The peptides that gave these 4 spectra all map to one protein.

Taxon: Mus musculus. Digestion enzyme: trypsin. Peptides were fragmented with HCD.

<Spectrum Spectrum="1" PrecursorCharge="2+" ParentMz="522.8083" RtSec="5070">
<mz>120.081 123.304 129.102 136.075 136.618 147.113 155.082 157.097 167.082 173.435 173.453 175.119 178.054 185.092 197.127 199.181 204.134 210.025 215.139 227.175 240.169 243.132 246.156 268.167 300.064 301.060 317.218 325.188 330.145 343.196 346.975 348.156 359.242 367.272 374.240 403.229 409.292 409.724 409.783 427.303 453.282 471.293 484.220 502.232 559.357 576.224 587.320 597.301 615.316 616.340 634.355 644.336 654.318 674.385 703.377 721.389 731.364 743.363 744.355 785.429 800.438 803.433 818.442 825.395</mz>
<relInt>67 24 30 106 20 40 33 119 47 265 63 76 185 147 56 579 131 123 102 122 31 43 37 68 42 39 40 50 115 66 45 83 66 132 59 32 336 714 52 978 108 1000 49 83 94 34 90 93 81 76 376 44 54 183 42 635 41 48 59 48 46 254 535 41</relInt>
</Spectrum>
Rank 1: LLPSYPGIGK
Probability correct: 99%
Ion assignments: 147.113 is y1 +K | 204.134 is y2 +G | 317.218 is y3 +I | 374.240 is y4 +G | 471.293 is y5 +P | 634.355 is y6 +Y | 721.389 is y7 +S | 818.442 is y8 +P | 409.724 is y8(2+) | 227.175 is b2 +LL | 129.102 is y1-H2O | 703.377 is y7-H2O | 199.181 is a2 | 155.082 is internal PG | 157.097 is internal PS-CO | 167.082 is internal PS-H2O | 185.092 is internal PS | 268.167 is internal PGI | 325.188 is internal PGIG | 330.145 is internal PSY-H2O | 348.156 is internal PSY | 502.232 is internal PSYPG | 615.316 is internal PSYPGI | 136.075 is Imm-Y

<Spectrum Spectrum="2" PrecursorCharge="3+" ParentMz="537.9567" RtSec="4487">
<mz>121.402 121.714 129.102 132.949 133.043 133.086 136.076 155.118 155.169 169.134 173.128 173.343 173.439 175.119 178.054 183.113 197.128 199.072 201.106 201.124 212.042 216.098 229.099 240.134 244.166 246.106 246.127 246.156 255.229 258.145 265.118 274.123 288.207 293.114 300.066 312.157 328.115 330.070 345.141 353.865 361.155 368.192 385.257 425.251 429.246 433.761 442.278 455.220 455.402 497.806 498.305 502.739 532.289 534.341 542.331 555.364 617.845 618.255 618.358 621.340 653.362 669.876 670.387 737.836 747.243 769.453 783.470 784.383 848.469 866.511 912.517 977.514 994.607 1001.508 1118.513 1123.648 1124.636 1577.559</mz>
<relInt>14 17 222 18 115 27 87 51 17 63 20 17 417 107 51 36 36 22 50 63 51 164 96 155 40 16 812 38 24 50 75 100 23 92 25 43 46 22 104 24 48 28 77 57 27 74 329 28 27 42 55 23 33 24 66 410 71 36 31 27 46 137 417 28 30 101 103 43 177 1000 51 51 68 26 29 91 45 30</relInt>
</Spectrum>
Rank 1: C(+57.02)LSQEKPVDIGPLR
Probability correct: 99%
Ion assignments: 175.119 is y1 +R | 288.207 is y2 +L | 385.257 is y3 +P | 442.278 is y4 +G | 555.364 is y5 +I | 670.387 is y6 +D | 769.453 is y7 +V | 866.511 is y8 +P | 433.761 is y8(2+) | 994.607 is y9 +K | 497.806 is y9(2+) | 1123.648 is y10 +E | 669.876 is y12(2+) +SQ | 274.123 is b2 +C(+57.02)L | 361.155 is b3 +S | 618.255 is b5 +QE | 425.251 is y4-NH3 | 653.362 is y6-NH3 | 617.845 is y11-NH3(2+) | 133.043 is a1 | 246.127 is a2 | 169.134 is internal PV-CO | 173.128 is internal LS-CO | 183.113 is internal LS-H2O | 197.128 is internal PV | 201.124 is internal LS | 216.098 is internal SQ | 240.134 is internal EK-H2O | 258.145 is internal EK | 312.157 is internal PVD | 345.141 is internal SQE
Probably co-isolated: YELQLANPK/2 at m/z 538.29, with 244.166 is y2 | 293.114 is b2 | 429.246 is y4 | 542.331 is y5 | 783.470 is y7 | 912.517 is y8

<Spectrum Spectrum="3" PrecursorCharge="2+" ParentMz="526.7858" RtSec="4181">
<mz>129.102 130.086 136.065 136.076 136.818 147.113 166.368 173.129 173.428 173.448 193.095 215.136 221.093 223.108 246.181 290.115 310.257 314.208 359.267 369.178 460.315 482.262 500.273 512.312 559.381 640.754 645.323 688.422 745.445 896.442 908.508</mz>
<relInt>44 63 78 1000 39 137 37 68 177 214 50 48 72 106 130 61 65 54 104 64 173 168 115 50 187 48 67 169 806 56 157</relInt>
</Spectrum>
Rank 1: GSYGEVTLVK
Probability correct: 99%
Ion assignments: 147.113 is y1 +K | 246.181 is y2 +V | 359.267 is y3 +L | 460.315 is y4 +T | 559.381 is y5 +V | 688.422 is y6 +E | 745.445 is y7 +G | 908.508 is y8 +Y | 129.102 is y1-H2O | 130.086 is y1-NH3 | 290.115 is b3-H2O | 193.095 is internal YG-CO | 221.093 is internal YG | 314.208 is internal VTL | 136.076 is Imm-Y

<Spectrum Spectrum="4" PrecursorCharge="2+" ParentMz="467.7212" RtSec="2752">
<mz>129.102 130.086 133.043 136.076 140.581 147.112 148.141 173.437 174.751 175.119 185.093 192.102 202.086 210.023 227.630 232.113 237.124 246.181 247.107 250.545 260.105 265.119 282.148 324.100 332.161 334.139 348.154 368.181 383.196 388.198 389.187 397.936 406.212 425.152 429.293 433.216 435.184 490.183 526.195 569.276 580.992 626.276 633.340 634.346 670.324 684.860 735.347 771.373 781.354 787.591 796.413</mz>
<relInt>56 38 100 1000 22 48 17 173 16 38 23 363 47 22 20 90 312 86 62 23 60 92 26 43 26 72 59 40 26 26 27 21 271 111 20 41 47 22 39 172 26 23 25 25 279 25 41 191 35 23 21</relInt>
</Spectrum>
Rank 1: YTTYC(+57.02)VK
Probability correct: 99%
Ion assignments: 147.112 is y1 +K | 246.181 is y2 +V | 406.212 is y3 +C(+57.02) | 569.276 is y4 +Y | 670.324 is y5 +T | 771.373 is y6 +T | 265.119 is b2 +YT | 129.102 is y1-H2O | 130.086 is y1-NH3 | 389.187 is y3-NH3 | 247.107 is b2-H2O | 348.154 is b3-H2O | 237.124 is a2 | 232.113 is internal C(+57.02)V-CO | 260.105 is internal C(+57.02)V | 324.100 is internal YC(+57.02) | 425.152 is internal TYC(+57.02) | 526.195 is internal TTYC(+57.02) | 133.043 is Imm-C(cam) | 136.076 is Imm-Y

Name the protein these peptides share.
Serine/threonine-protein kinase Nek4 (Nek4, Q9Z1J2).

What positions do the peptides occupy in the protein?
GSYGEVTLVK (15-24), CLSQEKPVDIGPLR (326-339), LLPSYPGIGK (511-520), YTTYCVK (773-779).

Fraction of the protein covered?
41 of its 792 residues (5%).